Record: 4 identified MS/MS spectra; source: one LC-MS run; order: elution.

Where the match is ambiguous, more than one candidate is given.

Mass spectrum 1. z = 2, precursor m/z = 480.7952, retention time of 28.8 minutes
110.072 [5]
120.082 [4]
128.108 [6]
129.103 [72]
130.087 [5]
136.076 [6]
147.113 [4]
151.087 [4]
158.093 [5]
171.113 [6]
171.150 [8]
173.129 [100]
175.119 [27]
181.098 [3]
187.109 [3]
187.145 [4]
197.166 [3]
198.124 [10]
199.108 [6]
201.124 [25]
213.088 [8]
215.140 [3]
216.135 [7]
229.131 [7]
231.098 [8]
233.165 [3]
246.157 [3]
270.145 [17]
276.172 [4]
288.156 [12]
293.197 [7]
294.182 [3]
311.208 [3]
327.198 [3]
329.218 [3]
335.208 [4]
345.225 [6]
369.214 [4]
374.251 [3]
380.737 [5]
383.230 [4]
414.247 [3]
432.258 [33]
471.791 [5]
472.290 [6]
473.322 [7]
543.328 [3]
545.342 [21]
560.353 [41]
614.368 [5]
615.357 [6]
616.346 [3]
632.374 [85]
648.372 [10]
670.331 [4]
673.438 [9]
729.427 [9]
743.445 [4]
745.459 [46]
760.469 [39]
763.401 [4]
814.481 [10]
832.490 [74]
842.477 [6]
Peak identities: 175.12 = y1; 246.16 = y2; 345.23 = y3; 432.26 = y4; 545.34 = y5; 632.37 = y6; 745.46 = y7; 832.49 = y8; 216.14 = b2; 329.22 = b3; 158.09 = y1-NH3; 229.13 = y2-NH3; 414.25 = y4-H2O; 614.37 = y6-H2O; 814.48 = y8-H2O; 198.12 = b2-H2O; 199.11 = b2-NH3; 311.21 = b3-H2O; 471.79 = parent-H2O++; 171.11 = int(VA); 173.13 = int(SI-CO); 187.11 = int(SV); 201.12 = int(SI); 270.15 = int(SIS-H2O); 288.16 = int(SIS); 472.29 = parent-H2O++ iso1
Sequence: KSISISVAR (99%)
PTMs: none; Mass error: -0.6 ppm

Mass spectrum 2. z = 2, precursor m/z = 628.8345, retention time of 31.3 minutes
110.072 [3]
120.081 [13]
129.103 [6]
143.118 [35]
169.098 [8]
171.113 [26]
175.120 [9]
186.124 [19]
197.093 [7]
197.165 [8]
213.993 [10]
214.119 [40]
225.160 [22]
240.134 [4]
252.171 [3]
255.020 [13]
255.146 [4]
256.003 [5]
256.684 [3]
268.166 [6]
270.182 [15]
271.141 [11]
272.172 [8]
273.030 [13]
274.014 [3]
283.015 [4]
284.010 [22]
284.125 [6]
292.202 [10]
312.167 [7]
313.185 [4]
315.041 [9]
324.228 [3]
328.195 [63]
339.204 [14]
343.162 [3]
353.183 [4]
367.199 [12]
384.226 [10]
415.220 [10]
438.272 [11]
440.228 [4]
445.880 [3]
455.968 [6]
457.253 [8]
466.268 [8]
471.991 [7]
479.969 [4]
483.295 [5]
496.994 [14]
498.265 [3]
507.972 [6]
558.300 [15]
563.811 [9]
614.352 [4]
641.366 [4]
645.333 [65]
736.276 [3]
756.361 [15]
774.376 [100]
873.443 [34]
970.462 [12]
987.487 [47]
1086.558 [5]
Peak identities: 175.12 = y1; 272.17 = y2; 457.25 = y4; 558.30 = y5; 645.33 = y6; 774.38 = y7; 873.44 = y8; 987.49 = y9; 1086.56 = y10; 171.11 = b2; 270.18 = b3; 384.23 = b4; 483.30 = b5; 255.15 = y2-NH3; 312.17 = y3-NH3; 440.23 = y4-NH3; 756.36 = y7-H2O; 970.46 = y9-NH3; 252.17 = b3-H2O; 367.20 = b4-NH3; 466.27 = b5-NH3; 143.12 = a2; 186.12 = int(VN-CO); 214.12 = int(VN); 313.19 = int(VNV); 343.16 = int(NVE)
Sequence: GLVNVESTQGPR (99%)
PTMs: none; Mass error: +1.9 ppm

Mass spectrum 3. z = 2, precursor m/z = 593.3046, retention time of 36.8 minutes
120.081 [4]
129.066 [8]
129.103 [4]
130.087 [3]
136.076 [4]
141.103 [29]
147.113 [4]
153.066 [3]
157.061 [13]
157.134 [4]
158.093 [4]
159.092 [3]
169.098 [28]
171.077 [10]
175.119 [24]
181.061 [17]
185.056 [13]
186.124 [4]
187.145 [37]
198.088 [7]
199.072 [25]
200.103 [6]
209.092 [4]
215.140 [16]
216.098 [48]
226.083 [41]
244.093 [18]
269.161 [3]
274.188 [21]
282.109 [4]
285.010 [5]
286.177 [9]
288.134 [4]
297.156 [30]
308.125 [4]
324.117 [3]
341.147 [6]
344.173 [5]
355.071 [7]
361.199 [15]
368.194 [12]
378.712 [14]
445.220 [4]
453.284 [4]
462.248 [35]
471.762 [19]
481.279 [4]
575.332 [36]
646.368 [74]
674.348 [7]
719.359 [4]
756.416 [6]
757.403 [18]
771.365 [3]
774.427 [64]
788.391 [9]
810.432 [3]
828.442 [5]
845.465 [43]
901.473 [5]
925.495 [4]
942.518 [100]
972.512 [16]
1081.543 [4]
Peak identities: 175.12 = y1; 361.20 = y2; 462.25 = y3; 575.33 = y4; 646.37 = y5; 774.43 = y6; 845.47 = y7; 942.52 = y8; 471.76 = y8++; 244.09 = b2; 341.15 = b3; 158.09 = y1-NH3; 344.17 = y2-NH3; 445.22 = y3-NH3; 756.42 = y6-H2O; 757.40 = y6-NH3; 378.71 = y6-H2O++; 828.44 = y7-NH3; 925.50 = y8-NH3; 226.08 = b2-H2O; 324.12 = b3-NH3; 216.10 = a2; 141.10 = int(PA-CO); 169.10 = int(PA); 187.15 = int(LT-CO); 200.10 = int(AQ); 215.14 = int(LT); 286.18 = int(ALT); 288.13 = int(TW); 297.16 = int(PAQ); 368.19 = int(PAQA); 481.28 = int(PAQAL); 159.09 = immonium W
Sequence: NEPAQALTWR (99%)
PTMs: none; Mass error: +0.7 ppm

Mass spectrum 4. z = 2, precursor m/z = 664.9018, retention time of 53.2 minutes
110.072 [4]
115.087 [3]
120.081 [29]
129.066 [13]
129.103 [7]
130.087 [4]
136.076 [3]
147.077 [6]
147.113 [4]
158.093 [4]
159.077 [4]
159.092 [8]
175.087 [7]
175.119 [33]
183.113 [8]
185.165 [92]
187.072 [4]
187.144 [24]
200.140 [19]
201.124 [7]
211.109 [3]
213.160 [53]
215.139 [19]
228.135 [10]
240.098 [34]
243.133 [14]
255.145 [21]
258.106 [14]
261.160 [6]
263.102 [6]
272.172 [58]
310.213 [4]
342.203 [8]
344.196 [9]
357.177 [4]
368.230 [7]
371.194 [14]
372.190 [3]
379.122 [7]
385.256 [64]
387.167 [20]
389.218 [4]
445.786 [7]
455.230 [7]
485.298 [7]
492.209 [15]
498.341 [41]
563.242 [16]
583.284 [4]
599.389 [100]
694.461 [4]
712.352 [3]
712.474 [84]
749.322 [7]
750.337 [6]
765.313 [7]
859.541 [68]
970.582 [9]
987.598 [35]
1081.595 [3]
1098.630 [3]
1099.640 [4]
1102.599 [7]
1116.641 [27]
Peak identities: 175.12 = y1; 272.17 = y2; 385.26 = y3; 498.34 = y4; 599.39 = y5; 712.47 = y6; 859.54 = y7; 987.60 = y8; 1116.64 = y9; 213.16 = b2; 342.20 = b3; 158.09 = y1-NH3; 255.15 = y2-NH3; 368.23 = y3-NH3; 694.46 = y6-H2O; 970.58 = y8-NH3; 485.30 = y8-H2O++; 1098.63 = y9-H2O; 185.17 = a2; 187.14 = int(LT-CO); 215.14 = int(LT); 240.10 = int(EQ-H2O); 243.13 = int(LE); 258.11 = int(EQ); 261.16 = int(FL); 371.19 = int(LEQ); 389.22 = int(QFL); 120.08 = immonium F; 1099.64 = y9-H2O iso1
Sequence: VLEQFLTILPR (99%)
PTMs: none; Mass error: +2.0 ppm

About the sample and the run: The sample is from Homo sapiens. Dissociation method: HCD.